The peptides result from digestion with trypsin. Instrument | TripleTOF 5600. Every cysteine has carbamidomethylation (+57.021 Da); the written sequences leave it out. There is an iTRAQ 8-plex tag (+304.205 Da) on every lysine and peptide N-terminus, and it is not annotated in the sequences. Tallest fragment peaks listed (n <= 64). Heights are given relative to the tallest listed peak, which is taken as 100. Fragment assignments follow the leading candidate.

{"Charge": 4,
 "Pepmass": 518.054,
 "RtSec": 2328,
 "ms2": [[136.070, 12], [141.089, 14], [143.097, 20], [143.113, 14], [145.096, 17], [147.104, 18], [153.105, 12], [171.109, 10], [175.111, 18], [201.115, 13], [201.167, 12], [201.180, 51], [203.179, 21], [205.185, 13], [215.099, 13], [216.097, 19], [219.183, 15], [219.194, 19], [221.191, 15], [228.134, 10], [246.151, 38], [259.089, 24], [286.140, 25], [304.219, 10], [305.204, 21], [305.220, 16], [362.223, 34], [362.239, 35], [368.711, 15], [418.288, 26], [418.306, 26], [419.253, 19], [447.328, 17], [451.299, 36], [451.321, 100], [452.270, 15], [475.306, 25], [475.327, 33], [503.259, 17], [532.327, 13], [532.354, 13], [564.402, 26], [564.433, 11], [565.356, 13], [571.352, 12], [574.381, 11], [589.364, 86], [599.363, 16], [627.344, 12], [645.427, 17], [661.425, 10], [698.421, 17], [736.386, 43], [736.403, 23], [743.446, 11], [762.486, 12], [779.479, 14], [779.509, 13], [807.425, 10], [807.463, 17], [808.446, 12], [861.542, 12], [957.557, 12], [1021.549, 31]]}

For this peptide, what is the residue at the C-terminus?
Lysine [K].

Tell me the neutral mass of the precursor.
2068.187 Da, from (m/z − 1.00728) × 4.

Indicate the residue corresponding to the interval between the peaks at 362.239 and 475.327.
Spacing 113.088 -> leucine or isoleucine (L/I), residue mass 113.084.

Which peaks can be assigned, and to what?
451.321: y1 +K, 564.402: y2 +L, 779.479: y4 +TN, 362.239: b1 +G, 475.327: b2 +I, 589.364: b3 +N, 736.403: b4 +M(+15.99), 807.425: b5 +A, 1021.549: b7 +VD, 661.425: y3-NH3, 762.486: y4-NH3, 861.542: y5-NH3, 571.352: b3-H2O, 743.446: b5-CH4SO, 447.328: a2, 286.140: int AVD

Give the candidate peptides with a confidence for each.
GINM(+15.99)AVDAVVTNLK (0.99)

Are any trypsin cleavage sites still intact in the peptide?
Zero missed sites.